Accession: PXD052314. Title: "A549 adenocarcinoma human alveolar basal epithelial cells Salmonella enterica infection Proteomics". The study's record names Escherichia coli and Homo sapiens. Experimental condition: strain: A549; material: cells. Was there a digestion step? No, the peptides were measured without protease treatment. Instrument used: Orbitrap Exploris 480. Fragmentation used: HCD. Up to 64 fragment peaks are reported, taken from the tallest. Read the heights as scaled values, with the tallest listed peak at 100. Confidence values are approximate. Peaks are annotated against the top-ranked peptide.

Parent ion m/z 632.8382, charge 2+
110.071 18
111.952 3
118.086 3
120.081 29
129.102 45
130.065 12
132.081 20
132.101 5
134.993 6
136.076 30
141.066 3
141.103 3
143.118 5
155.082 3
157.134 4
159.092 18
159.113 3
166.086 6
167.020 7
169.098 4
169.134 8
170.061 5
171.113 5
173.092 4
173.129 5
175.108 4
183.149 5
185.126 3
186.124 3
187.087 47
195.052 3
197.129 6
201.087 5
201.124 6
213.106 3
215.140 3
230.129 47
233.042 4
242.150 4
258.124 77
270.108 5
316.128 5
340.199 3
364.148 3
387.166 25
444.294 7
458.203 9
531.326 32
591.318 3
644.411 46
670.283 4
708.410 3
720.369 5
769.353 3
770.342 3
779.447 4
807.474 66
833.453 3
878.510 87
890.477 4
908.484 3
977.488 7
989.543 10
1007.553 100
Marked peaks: 118.086 (y1) | 136.076 (imm(Y)) | 143.118 (internal LG-CO) | 159.092 (imm(W)) | 171.113 (internal LG) | 173.092 (internal EA-CO) | 173.129 (internal LS-CO) | 175.108 (y2) | 201.087 (internal EA) | 201.124 (internal LS) | 230.129 (a2) | 258.124 (b2) | 316.128 (internal WE) | 364.148 (internal EAY) | 387.166 (b3) | 444.294 (y4) | 458.203 (b4) | 531.326 (y5) | 644.411 (y6) | 807.474 (y7) | 878.510 (y8) | 977.488 (b8) | 989.543 (y9-H2O) | 1007.553 (y9)
What it could be: {"AWEAYLSRLGV": "almost certain, 99%"}
Chemical formula: C59H89N15O16
Calculated mass: 1263.6612 Da
Backbone bonds with an ion: 9 of 10
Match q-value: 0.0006
Protein match: Uridine 5'-monophosphate synthase (UMPS, P11172)
Location: 470-480
Residues whose order the peaks leave open: A1-W2